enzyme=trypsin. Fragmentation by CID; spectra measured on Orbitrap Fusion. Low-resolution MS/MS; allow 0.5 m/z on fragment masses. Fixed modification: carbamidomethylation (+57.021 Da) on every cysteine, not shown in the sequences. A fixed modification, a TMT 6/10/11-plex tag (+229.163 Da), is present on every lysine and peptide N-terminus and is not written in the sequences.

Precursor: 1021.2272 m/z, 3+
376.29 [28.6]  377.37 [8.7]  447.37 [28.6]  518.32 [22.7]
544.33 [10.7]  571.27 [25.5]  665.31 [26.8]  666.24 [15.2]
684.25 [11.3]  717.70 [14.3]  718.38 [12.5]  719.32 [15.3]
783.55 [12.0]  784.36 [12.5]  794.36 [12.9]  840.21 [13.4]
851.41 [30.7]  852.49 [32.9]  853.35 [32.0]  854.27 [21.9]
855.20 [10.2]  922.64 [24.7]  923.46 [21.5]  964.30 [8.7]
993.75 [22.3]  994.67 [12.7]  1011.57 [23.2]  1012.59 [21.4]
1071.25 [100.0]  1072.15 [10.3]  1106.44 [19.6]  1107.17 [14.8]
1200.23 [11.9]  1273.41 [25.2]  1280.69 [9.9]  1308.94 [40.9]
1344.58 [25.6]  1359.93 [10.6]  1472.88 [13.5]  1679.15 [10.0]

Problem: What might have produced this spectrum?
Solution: QADPLVSAPTATALLFDQAAGEFAAK
Confidence: 99%
Runners-up: none close

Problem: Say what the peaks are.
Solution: y6 at 851.41 | y2 at 447.37 | y1 at 376.29 | y4 at 665.31 | y7 at 922.64 | b8 at 1011.57 | y3 at 518.32 | y8 at 993.75 | b20++ at 1106.44 | y4 isotope at 666.24 | b15++ at 840.21 | y5 at 794.36 | y8 isotope at 994.67 | b14++ at 783.55 | b3 at 544.33 | b15 at 1679.15 | b11 at 1280.69 | y1 isotope at 377.37

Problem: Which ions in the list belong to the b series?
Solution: b3, b8, b11, b14, b15 and b20.

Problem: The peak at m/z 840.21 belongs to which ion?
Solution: The peak at m/z 840.21 is b15++: the first 15 residues (QADPLVSAPTATALL), charge 2+.

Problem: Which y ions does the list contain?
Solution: y1, y2, y3, y4, y5, y6, y7 and y8.